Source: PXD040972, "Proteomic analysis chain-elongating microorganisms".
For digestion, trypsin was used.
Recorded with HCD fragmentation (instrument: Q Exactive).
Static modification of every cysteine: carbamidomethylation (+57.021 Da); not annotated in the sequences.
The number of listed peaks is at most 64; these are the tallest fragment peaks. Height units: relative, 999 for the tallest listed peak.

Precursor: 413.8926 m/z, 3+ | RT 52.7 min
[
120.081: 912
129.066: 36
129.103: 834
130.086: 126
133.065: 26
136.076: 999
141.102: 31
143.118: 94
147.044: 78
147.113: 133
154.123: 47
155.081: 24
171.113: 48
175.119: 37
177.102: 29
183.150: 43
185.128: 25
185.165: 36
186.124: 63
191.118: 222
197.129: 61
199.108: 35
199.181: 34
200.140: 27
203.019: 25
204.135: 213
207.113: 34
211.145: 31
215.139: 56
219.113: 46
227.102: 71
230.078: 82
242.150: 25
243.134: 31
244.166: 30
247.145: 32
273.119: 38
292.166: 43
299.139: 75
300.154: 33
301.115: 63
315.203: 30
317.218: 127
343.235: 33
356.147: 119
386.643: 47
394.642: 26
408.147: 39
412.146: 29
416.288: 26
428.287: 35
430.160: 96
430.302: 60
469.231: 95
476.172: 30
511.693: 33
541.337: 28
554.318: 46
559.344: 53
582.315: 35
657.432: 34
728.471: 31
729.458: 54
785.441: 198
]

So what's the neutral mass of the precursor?
Neutral mass: 1238.656 Da; formula: (m/z − 1.00728) × 3.

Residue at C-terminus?
Lysine, symbol K.

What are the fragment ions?
y1 at 147.113; y2 at 204.135; y3 at 317.218; y4 at 430.302; y5 at 559.344; y7 at 785.441; y1-H2O at 129.103; y1-NH3 at 130.086; y2-H2O at 186.124; y5-H2O at 541.337; b3-H2O 2+ at 219.113; a2 at 299.139; internal-PEE at 356.147; internal-PEEL at 469.231; internal-PEELL at 582.315; imm. Y at 136.076

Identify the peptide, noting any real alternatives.
  YYKPEELLGK (0.99)

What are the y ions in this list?
y1, y2, y3, y4, y5 and y7.

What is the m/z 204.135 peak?
The signal at m/z 204.135 is annotated y2: the last 2 residues (GK), charge 1+.

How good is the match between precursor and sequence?
The theoretical value, m/z 413.8922, yields a relative error of +1.0 ppm.

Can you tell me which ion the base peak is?
Identity of m/z 136.076: imm. Y - the immonium ion of tyrosine.